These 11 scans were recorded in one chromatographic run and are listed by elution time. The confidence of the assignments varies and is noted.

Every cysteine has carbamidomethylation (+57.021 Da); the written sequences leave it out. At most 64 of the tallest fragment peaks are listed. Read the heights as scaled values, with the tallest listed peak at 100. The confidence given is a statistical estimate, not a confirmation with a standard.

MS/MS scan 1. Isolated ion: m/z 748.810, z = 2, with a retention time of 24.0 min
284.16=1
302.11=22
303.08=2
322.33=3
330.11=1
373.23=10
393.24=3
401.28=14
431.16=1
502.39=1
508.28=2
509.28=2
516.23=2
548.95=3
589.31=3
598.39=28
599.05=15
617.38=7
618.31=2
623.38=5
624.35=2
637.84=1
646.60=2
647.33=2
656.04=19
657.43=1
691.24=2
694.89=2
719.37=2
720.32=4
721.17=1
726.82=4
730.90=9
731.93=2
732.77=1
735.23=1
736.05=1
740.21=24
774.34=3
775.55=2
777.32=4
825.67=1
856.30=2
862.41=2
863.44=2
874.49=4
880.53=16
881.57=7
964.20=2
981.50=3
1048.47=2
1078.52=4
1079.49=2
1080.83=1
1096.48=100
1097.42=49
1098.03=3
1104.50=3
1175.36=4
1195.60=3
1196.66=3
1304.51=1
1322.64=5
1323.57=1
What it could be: not identified

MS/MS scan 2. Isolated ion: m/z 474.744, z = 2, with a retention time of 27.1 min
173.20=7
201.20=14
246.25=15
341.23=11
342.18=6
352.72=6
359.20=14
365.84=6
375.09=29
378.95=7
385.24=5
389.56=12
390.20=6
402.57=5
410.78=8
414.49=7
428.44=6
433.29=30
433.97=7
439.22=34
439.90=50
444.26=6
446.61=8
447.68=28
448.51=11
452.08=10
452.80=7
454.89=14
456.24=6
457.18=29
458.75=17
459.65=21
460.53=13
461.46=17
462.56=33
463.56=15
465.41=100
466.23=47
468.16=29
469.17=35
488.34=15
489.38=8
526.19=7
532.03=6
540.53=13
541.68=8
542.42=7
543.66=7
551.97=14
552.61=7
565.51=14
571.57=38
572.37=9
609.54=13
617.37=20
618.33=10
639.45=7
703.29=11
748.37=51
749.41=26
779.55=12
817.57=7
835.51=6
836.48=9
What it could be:
* LSMEELAR - strong, 95%
Assignments: 173.20 -> a2; 201.20 -> b2; 246.25 -> y2; 341.23 -> y3-H2O; 359.20 -> y3; 465.41 -> precursor-H2O^2; 488.34 -> y4; 617.37 -> y5; 618.33 -> y5 isotope; 703.29 -> b6; 748.37 -> y6; 749.41 -> y6 isotope; 835.51 -> y7

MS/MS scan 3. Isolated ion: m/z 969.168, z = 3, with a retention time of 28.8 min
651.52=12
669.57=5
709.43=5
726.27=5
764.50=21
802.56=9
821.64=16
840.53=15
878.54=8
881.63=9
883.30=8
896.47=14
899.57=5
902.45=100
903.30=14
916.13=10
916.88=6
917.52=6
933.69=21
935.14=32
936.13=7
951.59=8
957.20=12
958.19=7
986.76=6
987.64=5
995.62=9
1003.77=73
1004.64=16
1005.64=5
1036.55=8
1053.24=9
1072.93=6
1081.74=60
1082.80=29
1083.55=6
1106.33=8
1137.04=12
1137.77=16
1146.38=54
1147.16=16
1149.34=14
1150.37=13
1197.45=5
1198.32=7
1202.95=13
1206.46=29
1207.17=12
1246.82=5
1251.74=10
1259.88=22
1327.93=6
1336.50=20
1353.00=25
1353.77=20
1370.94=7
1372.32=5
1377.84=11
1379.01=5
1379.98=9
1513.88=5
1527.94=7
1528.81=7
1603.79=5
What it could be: no reliable match

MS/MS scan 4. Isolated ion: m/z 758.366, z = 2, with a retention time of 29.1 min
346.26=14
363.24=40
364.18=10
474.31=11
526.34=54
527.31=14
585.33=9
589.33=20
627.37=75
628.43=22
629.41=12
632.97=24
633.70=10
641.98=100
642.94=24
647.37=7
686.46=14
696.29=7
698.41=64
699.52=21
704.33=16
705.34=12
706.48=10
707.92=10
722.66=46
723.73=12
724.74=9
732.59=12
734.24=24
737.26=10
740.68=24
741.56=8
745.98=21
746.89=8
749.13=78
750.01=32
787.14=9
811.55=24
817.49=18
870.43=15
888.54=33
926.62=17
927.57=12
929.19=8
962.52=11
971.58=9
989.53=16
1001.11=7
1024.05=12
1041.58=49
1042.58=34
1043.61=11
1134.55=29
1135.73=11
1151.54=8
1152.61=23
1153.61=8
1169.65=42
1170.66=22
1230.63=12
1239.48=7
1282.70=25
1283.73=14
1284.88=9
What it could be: unknown

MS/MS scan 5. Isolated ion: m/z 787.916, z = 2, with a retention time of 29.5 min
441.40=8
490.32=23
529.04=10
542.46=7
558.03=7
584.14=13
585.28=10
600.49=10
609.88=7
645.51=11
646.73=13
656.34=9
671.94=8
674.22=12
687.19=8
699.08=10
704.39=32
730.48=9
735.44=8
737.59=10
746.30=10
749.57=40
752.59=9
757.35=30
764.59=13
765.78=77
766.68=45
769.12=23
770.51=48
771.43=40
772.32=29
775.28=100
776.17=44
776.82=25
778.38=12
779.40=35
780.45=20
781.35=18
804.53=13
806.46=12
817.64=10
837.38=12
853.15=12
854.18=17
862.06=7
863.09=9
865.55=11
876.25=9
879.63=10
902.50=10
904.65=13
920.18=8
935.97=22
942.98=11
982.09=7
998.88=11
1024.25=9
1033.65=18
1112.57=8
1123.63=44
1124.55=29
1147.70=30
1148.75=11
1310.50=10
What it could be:
* LSNINETVTIDDLK - moderate, 75%
* other - very weak, 25%
Assignments: 490.32 -> y4; 542.46 -> b5; 704.39 -> y6; 779.40 -> precursor-H2O^2; 904.65 -> y8; 1033.65 -> y9; 1147.70 -> y10; 1148.75 -> y10 isotope

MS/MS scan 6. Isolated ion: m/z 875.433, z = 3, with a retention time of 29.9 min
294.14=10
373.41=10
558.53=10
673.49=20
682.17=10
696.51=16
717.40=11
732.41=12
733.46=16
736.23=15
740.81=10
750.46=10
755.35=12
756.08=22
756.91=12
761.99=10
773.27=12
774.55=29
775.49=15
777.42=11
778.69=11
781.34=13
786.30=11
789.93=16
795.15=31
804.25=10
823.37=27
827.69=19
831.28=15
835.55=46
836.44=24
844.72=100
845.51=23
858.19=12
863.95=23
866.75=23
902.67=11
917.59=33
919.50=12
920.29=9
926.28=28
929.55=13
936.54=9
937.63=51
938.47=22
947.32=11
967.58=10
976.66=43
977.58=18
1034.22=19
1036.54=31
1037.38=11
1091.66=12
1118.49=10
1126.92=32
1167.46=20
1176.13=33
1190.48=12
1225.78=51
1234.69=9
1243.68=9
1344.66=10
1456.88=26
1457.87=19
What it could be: no reliable match

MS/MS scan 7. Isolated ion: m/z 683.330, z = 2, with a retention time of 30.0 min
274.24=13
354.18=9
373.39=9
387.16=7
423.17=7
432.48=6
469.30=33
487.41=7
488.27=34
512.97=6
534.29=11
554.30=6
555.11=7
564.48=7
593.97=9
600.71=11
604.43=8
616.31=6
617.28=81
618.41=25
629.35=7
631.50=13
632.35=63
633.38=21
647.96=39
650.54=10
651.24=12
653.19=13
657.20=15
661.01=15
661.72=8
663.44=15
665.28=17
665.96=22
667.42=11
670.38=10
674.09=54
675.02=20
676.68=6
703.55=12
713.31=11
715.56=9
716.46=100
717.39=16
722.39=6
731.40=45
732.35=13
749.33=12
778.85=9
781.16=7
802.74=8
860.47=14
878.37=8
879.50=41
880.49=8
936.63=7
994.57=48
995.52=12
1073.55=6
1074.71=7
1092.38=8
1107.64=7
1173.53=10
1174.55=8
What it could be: unknown

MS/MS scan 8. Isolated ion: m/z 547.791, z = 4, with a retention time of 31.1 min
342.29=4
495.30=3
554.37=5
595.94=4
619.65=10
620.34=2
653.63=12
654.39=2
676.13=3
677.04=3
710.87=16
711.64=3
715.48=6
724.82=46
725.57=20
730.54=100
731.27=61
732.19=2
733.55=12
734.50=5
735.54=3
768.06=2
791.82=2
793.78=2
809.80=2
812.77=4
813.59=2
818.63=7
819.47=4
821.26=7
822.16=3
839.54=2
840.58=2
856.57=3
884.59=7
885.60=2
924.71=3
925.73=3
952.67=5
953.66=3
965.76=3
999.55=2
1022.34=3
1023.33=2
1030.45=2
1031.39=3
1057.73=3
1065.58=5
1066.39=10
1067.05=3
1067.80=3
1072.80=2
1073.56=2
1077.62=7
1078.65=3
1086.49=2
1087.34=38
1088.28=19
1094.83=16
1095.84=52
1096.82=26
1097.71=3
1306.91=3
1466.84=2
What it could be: unknown

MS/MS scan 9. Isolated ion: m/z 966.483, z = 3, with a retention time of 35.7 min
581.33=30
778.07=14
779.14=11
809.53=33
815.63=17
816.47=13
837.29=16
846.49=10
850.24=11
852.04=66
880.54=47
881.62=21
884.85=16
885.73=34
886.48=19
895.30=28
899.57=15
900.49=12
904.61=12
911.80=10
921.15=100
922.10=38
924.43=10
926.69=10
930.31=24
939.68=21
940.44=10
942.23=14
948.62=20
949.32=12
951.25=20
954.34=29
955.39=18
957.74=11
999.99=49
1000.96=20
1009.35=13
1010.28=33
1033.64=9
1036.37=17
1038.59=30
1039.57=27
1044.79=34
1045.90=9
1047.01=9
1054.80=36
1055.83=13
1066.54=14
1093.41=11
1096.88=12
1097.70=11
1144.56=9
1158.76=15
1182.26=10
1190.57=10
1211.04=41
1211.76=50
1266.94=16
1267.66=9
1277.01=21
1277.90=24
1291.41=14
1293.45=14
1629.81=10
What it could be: unknown

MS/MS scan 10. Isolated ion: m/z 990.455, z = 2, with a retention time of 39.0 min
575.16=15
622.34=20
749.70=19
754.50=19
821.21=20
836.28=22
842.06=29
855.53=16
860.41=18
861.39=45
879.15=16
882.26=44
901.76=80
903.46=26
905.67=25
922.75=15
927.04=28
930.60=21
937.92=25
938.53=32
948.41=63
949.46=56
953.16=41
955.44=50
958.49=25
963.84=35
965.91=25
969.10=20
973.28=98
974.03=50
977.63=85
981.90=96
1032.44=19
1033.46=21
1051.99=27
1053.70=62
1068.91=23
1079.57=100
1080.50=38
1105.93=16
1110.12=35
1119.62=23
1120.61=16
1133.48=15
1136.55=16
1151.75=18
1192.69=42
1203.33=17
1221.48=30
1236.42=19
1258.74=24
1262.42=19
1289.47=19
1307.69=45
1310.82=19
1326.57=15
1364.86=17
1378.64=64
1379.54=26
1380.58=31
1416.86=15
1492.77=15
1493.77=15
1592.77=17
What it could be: no peptide assigned

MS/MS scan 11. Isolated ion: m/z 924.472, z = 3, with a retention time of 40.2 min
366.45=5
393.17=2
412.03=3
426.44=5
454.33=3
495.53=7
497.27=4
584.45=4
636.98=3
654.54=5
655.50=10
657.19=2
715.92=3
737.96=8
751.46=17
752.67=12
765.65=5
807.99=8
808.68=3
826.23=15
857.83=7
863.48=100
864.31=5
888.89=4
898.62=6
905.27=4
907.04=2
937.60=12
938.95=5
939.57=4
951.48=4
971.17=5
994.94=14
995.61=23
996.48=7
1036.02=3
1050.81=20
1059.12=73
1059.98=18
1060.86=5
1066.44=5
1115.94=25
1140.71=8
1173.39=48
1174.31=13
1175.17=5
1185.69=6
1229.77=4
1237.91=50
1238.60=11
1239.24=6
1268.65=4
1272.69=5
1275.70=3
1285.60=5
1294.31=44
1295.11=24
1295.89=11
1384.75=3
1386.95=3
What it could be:
* VKGYVNSASGENEIISQPIMTMKFK - weak, 50%
* other - weak, 50%
Assignments: 393.17 -> y6^2; 654.54 -> y5; 888.89 -> b17^2; 898.62 -> y7; 905.27 -> y15^2; 937.60 -> b18^2; 995.61 -> y8; 996.48 -> y8 isotope; 1050.81 -> b20-H2O^2; 1059.12 -> b20^2; 1272.69 -> y23^2

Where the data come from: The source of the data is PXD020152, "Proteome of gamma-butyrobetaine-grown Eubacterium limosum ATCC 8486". The sample was obtained from Eubacterium limosum. The sample: strain: ATCC 8486; genome: CP019962.1; material: cells; treatment: gamma-butyrobetaine as growth substrate; dose: 50 mM; medium: defined anaerobic low salt medium. Cleaved with trypsin. Mass spectrometer used: Orbitrap Fusion. Fragment masses are of low resolution, good to about 0.5 m/z.